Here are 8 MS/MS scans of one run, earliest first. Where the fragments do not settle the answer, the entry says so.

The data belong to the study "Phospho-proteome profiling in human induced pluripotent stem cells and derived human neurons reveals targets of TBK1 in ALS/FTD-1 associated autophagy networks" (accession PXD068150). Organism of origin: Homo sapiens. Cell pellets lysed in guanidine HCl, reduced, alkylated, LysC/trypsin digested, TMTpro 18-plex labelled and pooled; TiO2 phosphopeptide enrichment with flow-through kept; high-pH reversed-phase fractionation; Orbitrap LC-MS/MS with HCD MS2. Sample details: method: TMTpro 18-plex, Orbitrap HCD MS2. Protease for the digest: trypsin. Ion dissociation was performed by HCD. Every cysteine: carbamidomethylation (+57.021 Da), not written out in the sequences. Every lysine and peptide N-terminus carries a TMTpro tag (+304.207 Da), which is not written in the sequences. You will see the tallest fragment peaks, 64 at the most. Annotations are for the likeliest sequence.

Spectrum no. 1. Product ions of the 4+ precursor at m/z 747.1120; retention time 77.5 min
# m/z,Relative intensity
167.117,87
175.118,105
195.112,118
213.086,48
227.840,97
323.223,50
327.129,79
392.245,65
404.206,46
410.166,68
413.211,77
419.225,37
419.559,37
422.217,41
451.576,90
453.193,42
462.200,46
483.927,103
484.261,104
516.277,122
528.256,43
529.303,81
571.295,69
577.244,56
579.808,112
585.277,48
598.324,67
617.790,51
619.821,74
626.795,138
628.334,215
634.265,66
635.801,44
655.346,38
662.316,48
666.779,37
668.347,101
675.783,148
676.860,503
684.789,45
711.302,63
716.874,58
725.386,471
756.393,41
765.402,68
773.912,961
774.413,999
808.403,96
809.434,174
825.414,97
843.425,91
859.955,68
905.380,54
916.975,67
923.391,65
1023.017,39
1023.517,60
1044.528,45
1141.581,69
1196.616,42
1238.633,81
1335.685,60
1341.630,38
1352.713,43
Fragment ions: 175.118 is y1 +R | 808.403 is y7 | 579.808 is y10^2 +PPR | 628.334 is y11^2 +P | 419.225 is y11^3 | 1352.713 is y12 +P | 676.860 is y12^2 | 451.576 is y12^3 | 725.386 is y13^2 +P | 483.927 is y13^3 | 773.912 is y14^2 +P | 516.277 is y14^3 | 809.434 is y15^2 +A | 859.955 is y16^2 +T | 916.975 is y17^2 +N | 1023.017 is y19^2 +PD | 392.245 is b1 +S | 529.303 is b2 +H | 577.244 is b8^2 | 634.265 is b9^2 +N | 684.789 is b10^2 +T | 1044.528 is y9-17 | 1141.581 is y10-17 | 571.295 is y10-17^2 | 1238.633 is y11-17 | 619.821 is y11-17^2 | 1335.685 is y12-17 | 668.347 is y12-17^2 | 716.874 is y13-17^2 | 765.402 is y14-17^2 | 598.324 is b3-18 | 655.346 is b4-18 | 756.393 is b5-18 | 843.425 is b6-98 | 923.391 is b6-18 | 422.217 is b6-98^2 | 462.200 is b6-18^2 | 528.256 is b8-98^2 | 585.277 is b9-98^2 | 635.801 is b10-98^2 | 675.783 is b10-18^2 | 1341.630 is b11-98 | 711.302 is b11-18^2 | 167.117 is internal-PP-28 | 195.112 is internal-PP | 213.086 is internal-PD | 327.129 is internal-PDN | 419.559 is y11^3 13C | 484.261 is y13^3 13C | 774.413 is y14^2 13C | 1023.517 is y19^2 13C
Suggested sequence: SHSGTS[+79.9663]PDNTAPPPPPPRPQPSHSR
ID confidence: low
Close rivals: SHS[+79.9663]GTSPDNTAPPPPPPRPQPSHSR (low)
Protein's organism: Homo sapiens

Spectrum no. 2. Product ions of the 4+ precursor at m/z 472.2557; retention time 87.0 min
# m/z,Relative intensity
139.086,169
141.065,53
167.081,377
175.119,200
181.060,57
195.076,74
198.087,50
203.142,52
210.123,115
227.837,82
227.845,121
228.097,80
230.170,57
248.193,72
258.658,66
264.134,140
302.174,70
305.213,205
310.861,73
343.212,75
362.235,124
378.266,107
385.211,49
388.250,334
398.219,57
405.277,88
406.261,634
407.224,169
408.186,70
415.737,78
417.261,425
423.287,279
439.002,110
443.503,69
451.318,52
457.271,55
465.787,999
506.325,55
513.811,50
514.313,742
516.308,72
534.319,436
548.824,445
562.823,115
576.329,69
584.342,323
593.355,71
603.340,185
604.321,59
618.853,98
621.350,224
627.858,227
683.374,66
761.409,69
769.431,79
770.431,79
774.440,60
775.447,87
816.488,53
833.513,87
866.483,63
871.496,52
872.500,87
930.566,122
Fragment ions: 175.119 is y1 +R | 833.513 is y4 +PKE | 417.261 is y4^2 | 930.566 is y5 +P | 465.787 is y5^2 | 310.861 is y5^3 | 514.313 is y6^2 +P | 343.212 is y6^3 | 406.261 is b1 +T | 534.319 is b2 +Q | 621.350 is b3 +S | 816.488 is y4-17 | 457.271 is y5-17^2 | 548.824 is y7-98^2 | 584.342 is y8-98^2 | 627.858 is y9-98^2 | 516.308 is b2-18 | 603.340 is b3-18 | 604.321 is b3-17 | 761.409 is b5-98 | 378.266 is a1 | 506.325 is a2 | 593.355 is a3 | 305.213 is cleaved tag
Suggested sequence: TQSAS[+79.9663]PPPKER
ID confidence: high
Error: -1.0 ppm
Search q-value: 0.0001
Protein's organism: Homo sapiens

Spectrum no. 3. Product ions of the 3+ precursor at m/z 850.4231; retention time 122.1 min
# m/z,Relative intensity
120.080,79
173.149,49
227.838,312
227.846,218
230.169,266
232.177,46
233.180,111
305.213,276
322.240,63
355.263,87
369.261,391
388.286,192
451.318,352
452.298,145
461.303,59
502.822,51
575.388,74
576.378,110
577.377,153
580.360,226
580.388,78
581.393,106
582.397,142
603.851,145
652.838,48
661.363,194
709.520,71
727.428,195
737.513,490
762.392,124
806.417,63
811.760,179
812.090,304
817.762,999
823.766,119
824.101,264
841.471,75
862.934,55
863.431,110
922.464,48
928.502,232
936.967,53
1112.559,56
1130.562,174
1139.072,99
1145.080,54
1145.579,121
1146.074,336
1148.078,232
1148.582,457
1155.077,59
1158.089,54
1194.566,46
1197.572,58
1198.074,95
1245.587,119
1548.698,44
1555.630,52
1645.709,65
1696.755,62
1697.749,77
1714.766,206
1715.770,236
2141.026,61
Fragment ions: 451.318 is y1 +K | 580.360 is y2 +E | 727.428 is y3 +F | 841.471 is y4 +N | 928.502 is y5 +S | 1130.562 is y7 +SD | 1245.587 is y8 +D | 1548.698 is y11 +TSD | 737.513 is b1 +K | 369.261 is b1^2 | 652.838 is b6^2 | 1112.559 is y7-18 | 1714.766 is y13-98 | 452.298 is b3-98^2 | 502.822 is b4-98^2 | 603.851 is b6-98^2 | 661.363 is b7-98^2 | 762.392 is b9-98^2 | 862.934 is b11-98^2 | 709.520 is a1 | 817.762 is prec-98^3 | 120.080 is imm. F | 305.213 is cleaved tag | 863.431 is b11-98^2 13C | 1715.770 is y13-98 13C
Suggested sequence: KPS[+79.9663]TSDDSDSNFEK
ID confidence: medium
Close rivals: KPST[+79.9663]SDDSDSNFEK (very low)
Protein's organism: Homo sapiens

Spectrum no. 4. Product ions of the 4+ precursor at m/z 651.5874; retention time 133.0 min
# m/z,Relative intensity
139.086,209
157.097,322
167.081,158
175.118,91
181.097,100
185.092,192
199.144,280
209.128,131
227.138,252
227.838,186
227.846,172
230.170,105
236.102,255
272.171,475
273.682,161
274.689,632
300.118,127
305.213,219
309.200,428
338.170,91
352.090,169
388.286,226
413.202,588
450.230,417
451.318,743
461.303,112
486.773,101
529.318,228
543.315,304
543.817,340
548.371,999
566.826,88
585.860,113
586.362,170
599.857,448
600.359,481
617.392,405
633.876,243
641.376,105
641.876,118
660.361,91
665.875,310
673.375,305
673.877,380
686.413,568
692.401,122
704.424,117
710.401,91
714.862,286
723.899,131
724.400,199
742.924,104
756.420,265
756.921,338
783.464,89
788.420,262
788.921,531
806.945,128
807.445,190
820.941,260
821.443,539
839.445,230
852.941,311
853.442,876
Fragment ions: 451.318 is y1 +K | 548.371 is y2 +P | 274.689 is y2^2 | 450.230 is y5^2 +PSS[+79.9663] | 486.773 is b6^2 | 543.315 is b7^2 +I | 599.857 is b8^2 +L | 673.375 is b9^2 +M[+15.9949] | 723.899 is b10^2 +T | 788.420 is b11^2 +E | 852.941 is b12^2 +E | 617.392 is y3-98 | 309.200 is y3-98^2 | 704.424 is y4-98 | 660.361 is b3-17 | 352.090 is internal-PSS[+79.9663] | 305.213 is cleaved tag | 543.817 is b7^2 13C | 600.359 is b8^2 13C | 673.877 is b9^2 13C | 724.400 is b10^2 13C
Suggested sequence: SERPPTILM[+15.9949]TEEPSS[+79.9663]PK
ID confidence: high
Error: -0.2 ppm
Protein's organism: Homo sapiens

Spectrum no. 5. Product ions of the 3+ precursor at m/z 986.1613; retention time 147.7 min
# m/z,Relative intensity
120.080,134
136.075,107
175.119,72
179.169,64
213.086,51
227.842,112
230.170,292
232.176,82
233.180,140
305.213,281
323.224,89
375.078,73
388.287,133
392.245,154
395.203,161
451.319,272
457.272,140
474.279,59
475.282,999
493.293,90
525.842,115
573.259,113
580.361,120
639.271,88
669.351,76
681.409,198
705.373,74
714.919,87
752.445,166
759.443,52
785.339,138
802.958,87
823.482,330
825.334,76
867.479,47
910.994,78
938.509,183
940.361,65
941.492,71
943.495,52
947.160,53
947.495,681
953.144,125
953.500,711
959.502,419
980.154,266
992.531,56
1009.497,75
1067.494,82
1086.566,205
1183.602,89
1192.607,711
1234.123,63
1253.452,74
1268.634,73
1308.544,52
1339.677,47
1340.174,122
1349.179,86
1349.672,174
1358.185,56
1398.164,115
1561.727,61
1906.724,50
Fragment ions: 451.319 is y1 +K | 580.361 is y2 +E | 681.409 is y3 +T | 752.445 is y4 +A | 823.482 is y5 +A | 938.509 is y6 +D | 759.443 is y8^2 +FK | 802.958 is y9^2 +S | 867.479 is y10^2 +E | 910.994 is y11^2 +S | 992.531 is y12^2 +Y | 1086.566 is y14^2 +ST | 1192.607 is y16^2 +PD | 392.245 is b1 +S | 573.259 is b2 +T[+79.9663] | 785.339 is b4 +PD | 1067.494 is b13^2 | 1183.602 is y16-18^2 | 1234.123 is y17-98^2 | 475.282 is b2-98 | 953.500 is prec-98^3 | 980.154 is prec-18^3 | 213.086 is internal-PD | 120.080 is imm. F | 136.075 is imm. Y | 305.213 is cleaved tag
Suggested sequence: ST[+79.9663]PDSTYSESFKDAATEK
ID confidence: fairly high
Close rivals: STPDS[+79.9663]TYSESFKDAATEK (very low)
Error: +1.6 ppm
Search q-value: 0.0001
Protein's organism: Homo sapiens

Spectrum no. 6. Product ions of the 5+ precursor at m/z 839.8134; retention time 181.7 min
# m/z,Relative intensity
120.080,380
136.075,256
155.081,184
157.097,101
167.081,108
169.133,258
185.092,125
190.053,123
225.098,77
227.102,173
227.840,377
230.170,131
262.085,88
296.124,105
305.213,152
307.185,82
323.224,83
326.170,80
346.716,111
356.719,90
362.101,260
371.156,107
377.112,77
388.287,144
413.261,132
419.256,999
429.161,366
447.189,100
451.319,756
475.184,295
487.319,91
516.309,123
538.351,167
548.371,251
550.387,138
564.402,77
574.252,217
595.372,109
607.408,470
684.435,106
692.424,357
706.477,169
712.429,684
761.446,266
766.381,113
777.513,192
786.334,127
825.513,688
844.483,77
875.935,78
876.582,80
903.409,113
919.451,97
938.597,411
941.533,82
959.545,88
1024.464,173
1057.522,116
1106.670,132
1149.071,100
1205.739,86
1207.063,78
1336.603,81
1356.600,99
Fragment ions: 451.319 is y1 +K | 538.351 is y2 +S | 595.372 is y3 +G | 692.424 is y4 +P | 346.716 is y4^2 | 1057.522 is y7 +PTS[+79.9663] | 419.256 is b1 +N | 516.309 is b2 +P | 712.429 is b4 +PV | 825.513 is b5 +L | 938.597 is b6 +I | 761.446 is y5-98 | 959.545 is y7-98 | 684.435 is a4 | 155.081 is internal-GP | 157.097 is internal-PS-28 | 167.081 is internal-PS-18 | 185.092 is internal-PS | 225.098 is internal-SH | 262.085 is internal-M[+15.9949]N | 371.156 is internal-SEGP | 377.112 is internal-M[+15.9949]ND | 429.161 is internal-PSED | 120.080 is imm. F | 305.213 is cleaved tag
Suggested sequence: NPPVLIM[+15.9949]NDSEGPVPSEDFSGAVLSHQPTS[+79.9663]PGSK
ID confidence: fairly high
Error: -4.1 ppm
Protein's organism: Homo sapiens

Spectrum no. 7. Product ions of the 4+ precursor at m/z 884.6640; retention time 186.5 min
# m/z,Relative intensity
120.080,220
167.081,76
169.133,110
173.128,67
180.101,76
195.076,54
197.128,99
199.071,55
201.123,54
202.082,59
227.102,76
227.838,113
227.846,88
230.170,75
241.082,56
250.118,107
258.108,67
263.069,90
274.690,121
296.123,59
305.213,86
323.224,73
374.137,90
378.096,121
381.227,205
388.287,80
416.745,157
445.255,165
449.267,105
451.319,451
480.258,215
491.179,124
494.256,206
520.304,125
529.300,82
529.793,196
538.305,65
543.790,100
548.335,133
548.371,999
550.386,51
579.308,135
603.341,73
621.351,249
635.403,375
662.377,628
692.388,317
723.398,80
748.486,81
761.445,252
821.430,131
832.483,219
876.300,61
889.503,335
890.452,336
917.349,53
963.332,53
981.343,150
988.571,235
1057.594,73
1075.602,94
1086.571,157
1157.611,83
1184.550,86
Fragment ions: 451.319 is y1 +K | 548.371 is y2 +P | 274.690 is y2^2 | 635.403 is y3 +S | 748.486 is y4 +L | 449.267 is b2 +GS | 520.304 is b3 +A | 621.351 is b4 +T | 692.388 is b5 +A | 821.430 is b6 +E | 1184.550 is b9 +S[+79.9663]PV | 603.341 is b4-18 | 890.452 is b7-98 | 1086.571 is b9-98 | 1157.611 is b10-98 | 378.096 is internal-M[+15.9949]DD | 491.179 is internal-LM[+15.9949]DD | 120.080 is imm. F | 305.213 is cleaved tag
Suggested sequence: GSATAES[+79.9663]PVACSNSCSSFILM[+15.9949]DDLSPK
ID confidence: fairly high
Error: +1.5 ppm
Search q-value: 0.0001
Protein's organism: Homo sapiens

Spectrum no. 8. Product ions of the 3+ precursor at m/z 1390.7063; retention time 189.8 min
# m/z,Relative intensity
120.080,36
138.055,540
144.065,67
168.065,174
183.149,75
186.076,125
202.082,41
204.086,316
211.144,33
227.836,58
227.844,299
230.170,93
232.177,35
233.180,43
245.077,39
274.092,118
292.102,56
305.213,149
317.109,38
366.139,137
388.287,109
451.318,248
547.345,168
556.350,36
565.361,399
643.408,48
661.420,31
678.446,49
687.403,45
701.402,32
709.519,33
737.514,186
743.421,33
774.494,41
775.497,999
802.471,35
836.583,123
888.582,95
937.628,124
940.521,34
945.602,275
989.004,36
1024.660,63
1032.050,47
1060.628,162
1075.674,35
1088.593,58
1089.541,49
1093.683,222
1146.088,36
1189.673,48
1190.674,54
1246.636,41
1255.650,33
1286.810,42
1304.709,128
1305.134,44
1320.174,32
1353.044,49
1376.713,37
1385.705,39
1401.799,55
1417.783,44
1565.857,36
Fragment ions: 451.318 is y1 +K | 565.361 is y2 +N | 678.446 is y3 +I | 775.497 is y4 +P | 888.582 is y5 +L | 945.602 is y6 +G | 737.514 is b1 +K | 836.583 is b2 +V | 937.628 is b3 +T | 1024.660 is b4 +S | 1401.799 is b7 +S[+79.9663]PI | 701.402 is b7^2 | 989.004 is b12^2 | 1089.541 is b14^2 +SN | 1146.088 is b15^2 +L | 661.420 is y3-17 | 1093.683 is b5-98 | 547.345 is b5-98^2 | 709.519 is a1 | 183.149 is internal-PI-28 | 202.082 is internal-SN | 211.144 is internal-PI | 245.077 is internal-DE | 317.109 is internal-SND | 120.080 is imm. F | 305.213 is cleaved tag
Suggested sequence: KVTSS[+79.9663]PITSEEESNLSNDFIDENGLPINK
ID confidence: fairly high
Error: -6.4 ppm
Protein's organism: Homo sapiens